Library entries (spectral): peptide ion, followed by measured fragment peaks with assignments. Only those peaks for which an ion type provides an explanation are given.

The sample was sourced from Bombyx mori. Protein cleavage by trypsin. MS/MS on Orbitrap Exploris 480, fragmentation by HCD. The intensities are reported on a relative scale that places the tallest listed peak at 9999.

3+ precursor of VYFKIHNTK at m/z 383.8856
120.081:5983 immonium F
129.103:7642 y1-H2O
130.087:1831 y1-NH3
136.076:9999 immonium Y
147.113:2556 y1
235.145:1738 a2
362.205:1295 y3
370.725:805 y6(2+)
444.260:1016 y7(2+)
499.263:1733 y4
525.791:480 y8(2+)
612.347:2195 y5
740.444:1402 y6
Chance of being right: 99%